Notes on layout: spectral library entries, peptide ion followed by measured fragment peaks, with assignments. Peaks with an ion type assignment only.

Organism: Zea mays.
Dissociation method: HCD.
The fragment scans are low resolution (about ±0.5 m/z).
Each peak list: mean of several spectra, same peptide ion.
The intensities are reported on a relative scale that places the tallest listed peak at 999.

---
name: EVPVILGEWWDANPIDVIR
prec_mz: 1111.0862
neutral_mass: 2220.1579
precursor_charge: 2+
peakList:
- [159.11, 294, "immonium W"]
- [175.17, 270, "y1"]
- [201.21, 201, "a2"]
- [229.16, 180, "b2"]
- [308.19, 239, "b3-18"]
- [326.26, 316, "b3"]
- [387.32, 629, "y3"]
- [407.30, 389, "b4-18"]
- [408.32, 140, "b4-18 iso1"]
- [425.33, 231, "b4"]
- [502.37, 238, "y4"]
- [520.43, 148, "b5-18"]
- [538.40, 239, "b5"]
- [690.40, 138, "b7-18"]
- [712.52, 752, "y6"]
- [713.52, 265, "y6 iso1"]
- [826.62, 294, "y7"]
- [897.64, 708, "y8"]
- [898.61, 340, "y8 iso1"]
- [1012.70, 755, "y9"]
- [1013.63, 392, "y9 iso1"]
- [1198.71, 800, "y10"]
- [1199.72, 429, "y10 iso1"]
- [1384.82, 689, "y11"]
- [1385.78, 564, "y11 iso1"]
- [1513.84, 232, "y12"]
- [1514.84, 212, "y12 iso1"]
- [1570.85, 999, "y13"]
- [1571.86, 784, "y13 iso1"]
- [1683.92, 488, "y14"]
- [1684.96, 514, "y14 iso1"]
- [1797.00, 154, "y15"]
Match confidence: 0.99

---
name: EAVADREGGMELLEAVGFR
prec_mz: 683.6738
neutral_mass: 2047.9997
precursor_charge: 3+
peakList:
- [173.10, 182, "a2"]
- [175.08, 243, "y1"]
- [183.15, 110, "b2-18"]
- [201.11, 211, "b2"]
- [362.25, 98, "y3-17"]
- [379.27, 331, "y3"]
- [478.33, 313, "y4"]
- [549.36, 645, "y5"]
- [550.39, 167, "y5 iso1"]
- [573.53, 113, "b11^2"]
- [660.39, 140, "y6-18"]
- [678.42, 999, "y6"]
- [679.42, 321, "y6 iso1"]
- [777.48, 128, "b15-18^2"]
- [782.65, 137, "y14^2"]
- [791.55, 599, "y7"]
- [792.54, 228, "y7 iso1"]
- [855.72, 78, "b17-18^2"]
- [867.43, 285, "b9-18"]
- [868.54, 78, "b9-18 iso1"]
- [875.67, 557, "y16^2"]
- [885.51, 82, "b9"]
- [904.59, 272, "y8"]
- [905.60, 111, "y8 iso1"]
- [925.18, 477, "y17^2"]
- [960.70, 86, "y18^2"]
- [998.51, 204, "b10-18"]
- [999.50, 83, "b10-18 iso1"]
- [1016.54, 152, "b10"]
- [1033.54, 95, "y9"]
- [1117.54, 78, "a11"]
- [1127.54, 428, "b11-18"]
- [1128.52, 234, "b11-18 iso1"]
- [1145.53, 418, "b11"]
- [1146.48, 156, "b11 iso1"]
- [1240.58, 197, "b12-18"]
- [1241.57, 101, "b12-18 iso1"]
- [1258.65, 179, "b12"]
- [1259.66, 99, "b12 iso1"]
Match confidence: 0.99

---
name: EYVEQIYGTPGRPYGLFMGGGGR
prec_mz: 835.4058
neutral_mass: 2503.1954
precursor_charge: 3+
peakList:
- [136.01, 155, "immonium Y"]
- [265.18, 203, "a2"]
- [275.18, 39, "b2-18"]
- [293.17, 139, "b2"]
- [346.23, 41, "y4"]
- [374.26, 76, "b3-18"]
- [392.25, 62, "b3"]
- [503.28, 55, "b4-18"]
- [681.40, 45, "y7"]
- [711.71, 373, "y14^2"]
- [762.20, 104, "y15^2"]
- [790.72, 443, "y16^2"]
- [872.23, 999, "y17^2"]
- [928.79, 414, "y18^2"]
- [983.92, 84, "y19-18^2 or y19-17^2"]
- [992.79, 267, "y19^2"]
- [1057.35, 385, "y20^2"]
- [1106.84, 181, "y21^2"]
- [1111.64, 137, "y11"]
- [1112.61, 72, "y11 iso1"]
- [1393.78, 53, "b12"]
- [1404.77, 42, "y14-17"]
Match confidence: 0.99